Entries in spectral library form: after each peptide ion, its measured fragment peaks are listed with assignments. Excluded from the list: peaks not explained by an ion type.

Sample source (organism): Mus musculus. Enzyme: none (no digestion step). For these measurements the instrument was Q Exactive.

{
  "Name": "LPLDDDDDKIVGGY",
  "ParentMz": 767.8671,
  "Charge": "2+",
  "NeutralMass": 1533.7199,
  "productMz": [136.076,182.081,183.149,211.144,239.102,296.124,326.171,395.193,751.398,1027.457,1140.537,1211.505,1239.614,1324.591,1421.639],
  "y": [49,51,74,61,27,23,22,19,15,39,17,34,24,19,100],
  "ann": ["immonium Y","y1+","a2+","b2+","y2+","y3+","internal-PLD","y4+","y7+","b9+","b10+","y11+","b11+","y12+","y13+"]
}
Estimated confidence: 99%

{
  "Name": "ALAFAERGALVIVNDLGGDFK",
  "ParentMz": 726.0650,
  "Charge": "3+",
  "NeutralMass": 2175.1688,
  "productMz": [120.081,129.102,147.112,157.134,185.128,185.164,213.160,230.077,256.165,294.181,329.145,343.161,466.228,523.250,636.335,751.360,816.438,848.376,859.477,865.404,887.474,964.473,972.564,996.531,1000.554,1071.628,1077.560,1099.624,1176.627,1184.716,1212.711,1921.011,1974.033,1992.053],
  "y": [18,21,9,43,36,17,13,6,12,32,8,8,10,35,37,22,17,7,13,69,62,60,19,6,100,23,36,99,8,10,29,32,11,60],
  "ann": ["immonium F","y1-H2O+","y1+","a2+","b2+","internal-LV-CO","internal-LV","internal-ND","b3+","y2+","internal-VND","internal-NDL","y4+","y5+","y6+","y7+","b8+","y8-NH3+","a9+","y8+","b9+","y9+","a10+","y19++","b10+","a11+","y10+","b11+","y11+","a12+","b12+","y18+","y19-H2O+","y19+"]
}
Estimated confidence: 99%

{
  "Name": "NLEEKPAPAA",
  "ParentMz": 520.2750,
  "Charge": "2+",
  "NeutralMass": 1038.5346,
  "productMz": [102.056,141.102,169.097,200.139,211.107,228.134,240.134,258.145,329.182,337.186,357.177,426.234,554.327,683.374,765.372,782.406,794.405,812.415],
  "y": [7,13,21,100,7,25,9,49,5,6,8,44,10,20,6,7,17,45],
  "ann": ["immonium E","internal-PA-CO","internal-PA","a2+","b2-NH3+","b2+","y3-H2O+","y3+","y4+","internal-PAPA","b3+","y5+","y6+","y7+","b7-NH3+","b7+","y8-H2O+","y8+"]
}
Estimated confidence: 99%